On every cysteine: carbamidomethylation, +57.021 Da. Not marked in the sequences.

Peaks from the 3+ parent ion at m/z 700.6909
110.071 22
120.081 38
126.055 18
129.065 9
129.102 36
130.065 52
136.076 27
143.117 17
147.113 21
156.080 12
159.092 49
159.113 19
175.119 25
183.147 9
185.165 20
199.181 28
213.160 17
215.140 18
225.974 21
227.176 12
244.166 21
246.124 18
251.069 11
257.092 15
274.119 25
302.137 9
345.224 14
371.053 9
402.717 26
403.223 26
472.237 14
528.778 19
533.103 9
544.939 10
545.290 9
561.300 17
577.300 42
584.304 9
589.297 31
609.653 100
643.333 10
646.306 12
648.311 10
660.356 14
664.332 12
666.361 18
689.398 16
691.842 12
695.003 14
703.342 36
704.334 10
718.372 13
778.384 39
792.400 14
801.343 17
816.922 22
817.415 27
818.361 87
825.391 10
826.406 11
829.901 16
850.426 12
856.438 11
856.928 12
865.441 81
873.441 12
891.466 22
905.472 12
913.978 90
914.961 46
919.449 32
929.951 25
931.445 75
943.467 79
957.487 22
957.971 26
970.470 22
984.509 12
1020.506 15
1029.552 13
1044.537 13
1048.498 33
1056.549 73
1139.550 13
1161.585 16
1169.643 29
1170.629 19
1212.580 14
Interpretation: IVYHFGPEILLDNGEIDR
Match probability: 0.90
Mods: none
Mass error: -8.5 ppm
Matched intensity: 31%
Bond coverage: 10 of 17
Source protein: Dephospho-CoA kinase domain-containing protein (dcakd, A0A2U9CPV1)
Taxon: Scophthalmus maximus
What each peak is: 110.071 [immonium H] | 120.081 [immonium F] | 136.076 [immonium Y] | 175.119 [y_1] | 185.165 [a_2] | 213.160 [b_2] | 403.223 [y_3] | 472.237 [b_8(2+)] | 528.778 [b_9(2+)] | 589.297 [y_5] | 660.356 [b_5] | 703.342 [y_6] | 801.343 [y_7-NH3] | 818.361 [y_7] | 931.445 [y_8] | 943.467 [b_8] | 1044.537 [y_9] | 1056.549 [b_9] | 1169.643 [b_10]

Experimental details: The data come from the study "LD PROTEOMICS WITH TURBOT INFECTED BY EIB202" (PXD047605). Source organism: Scophthalmus maximus. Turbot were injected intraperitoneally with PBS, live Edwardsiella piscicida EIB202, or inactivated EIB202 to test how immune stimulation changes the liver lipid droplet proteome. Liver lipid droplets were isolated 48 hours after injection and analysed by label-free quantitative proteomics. Experimental condition: material: liver lipid droplets; time: 48 hours post-injection; treatment: PBS injection (control). Enzymatic digestion was performed using trypsin. Note that the data were acquired on Q Exactive HF with HCD fragmentation.